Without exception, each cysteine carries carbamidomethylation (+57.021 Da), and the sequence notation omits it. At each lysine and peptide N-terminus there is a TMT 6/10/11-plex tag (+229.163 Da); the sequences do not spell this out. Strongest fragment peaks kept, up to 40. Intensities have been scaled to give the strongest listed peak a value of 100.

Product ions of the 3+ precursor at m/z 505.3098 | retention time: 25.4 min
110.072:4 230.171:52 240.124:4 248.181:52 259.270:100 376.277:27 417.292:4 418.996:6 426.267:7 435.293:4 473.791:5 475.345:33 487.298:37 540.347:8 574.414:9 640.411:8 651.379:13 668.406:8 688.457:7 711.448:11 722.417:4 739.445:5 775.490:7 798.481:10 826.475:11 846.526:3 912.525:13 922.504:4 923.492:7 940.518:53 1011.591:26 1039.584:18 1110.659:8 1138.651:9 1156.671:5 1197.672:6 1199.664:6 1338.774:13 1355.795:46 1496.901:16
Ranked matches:
* RGPQASNVVK	secure, 99%
PTMs: only the fixed ones | Matched intensity: 54% | Bonds covered: 7 of 9 | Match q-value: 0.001 | Protein's organism: Bacillus subtilis | Stretches of unproven order: R1-P3
Ion assignments: cleaved tag at 230.171, y1 at 376.277, b2-NH3 at 426.267, y2 at 475.345, b3 at 540.347, y3 at 574.414, a4 at 640.411, b4-NH3 at 651.379, b4 at 668.406, y4 at 688.457, a5 at 711.448, b5-NH3 at 722.417, b5 at 739.445, y5 at 775.490, a6 at 798.481, b6 at 826.475, y6 at 846.526, a7 at 912.525, b7-H2O at 922.504, b7-NH3 at 923.492, b7 at 940.518, a8 at 1011.591, b8 at 1039.584, y9-H2O at 1110.659, b9 at 1138.651

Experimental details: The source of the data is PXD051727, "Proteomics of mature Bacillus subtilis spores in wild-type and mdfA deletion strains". Organism: Bacillus subtilis PY79. Experimental condition: strain: PY79; material: mature spores; extract: high pH reversed-phase peptide fraction; fraction: 7. The digest was prepared with trypsin. Analysis was carried out on Orbitrap Fusion.